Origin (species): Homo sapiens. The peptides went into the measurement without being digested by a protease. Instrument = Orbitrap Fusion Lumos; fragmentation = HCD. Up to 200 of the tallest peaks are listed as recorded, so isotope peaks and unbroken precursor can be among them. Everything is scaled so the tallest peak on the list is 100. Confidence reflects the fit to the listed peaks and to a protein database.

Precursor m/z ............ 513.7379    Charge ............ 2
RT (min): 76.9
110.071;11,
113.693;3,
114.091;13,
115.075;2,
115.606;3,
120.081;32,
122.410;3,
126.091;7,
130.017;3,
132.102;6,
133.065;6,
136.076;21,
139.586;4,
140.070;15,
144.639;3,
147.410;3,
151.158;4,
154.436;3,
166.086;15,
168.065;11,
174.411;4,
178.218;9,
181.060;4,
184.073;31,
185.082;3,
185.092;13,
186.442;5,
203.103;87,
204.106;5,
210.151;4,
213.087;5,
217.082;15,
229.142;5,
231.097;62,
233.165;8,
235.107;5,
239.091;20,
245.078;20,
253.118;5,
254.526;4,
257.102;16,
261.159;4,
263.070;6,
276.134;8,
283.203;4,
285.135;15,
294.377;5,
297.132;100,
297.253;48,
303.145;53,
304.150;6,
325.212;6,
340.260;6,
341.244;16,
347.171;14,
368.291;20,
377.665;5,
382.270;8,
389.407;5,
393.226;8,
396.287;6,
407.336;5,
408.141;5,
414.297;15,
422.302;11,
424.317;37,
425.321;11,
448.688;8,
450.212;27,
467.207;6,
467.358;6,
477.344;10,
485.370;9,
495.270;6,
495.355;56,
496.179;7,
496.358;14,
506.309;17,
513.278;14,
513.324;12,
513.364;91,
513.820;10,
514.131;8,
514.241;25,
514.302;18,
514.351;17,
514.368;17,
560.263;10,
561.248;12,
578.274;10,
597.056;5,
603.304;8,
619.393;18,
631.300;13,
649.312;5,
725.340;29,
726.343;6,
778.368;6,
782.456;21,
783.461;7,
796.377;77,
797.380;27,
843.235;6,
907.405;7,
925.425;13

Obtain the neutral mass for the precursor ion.
The expression (m/z − 1.00728) × 2 evaluates to 1025.461 Da.

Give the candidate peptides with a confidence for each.
TEAFQFHF
Probability: 99%

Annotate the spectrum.
110.07 → H immonium
120.08 → F immonium
166.09 → y1
203.10 → a2
204.11 → a2 isotope
213.09 → b2-H2O
231.10 → b2
285.14 → y2-H2O
303.15 → y2
304.15 → y2 isotope
347.17 → AFQ internal
450.21 → y3
560.26 → y4-H2O
561.25 → y4-NH3
578.27 → y4
725.34 → y5
726.34 → y5 isotope
796.38 → y6
797.38 → y6 isotope
907.41 → y7-H2O
925.43 → y7
Another precursor seems to contribute: DEYLLARF (2+, m/z 513.77): b2 245.08, y3 393.23, b3 408.14, y4 506.31, y5 619.39, y6 782.46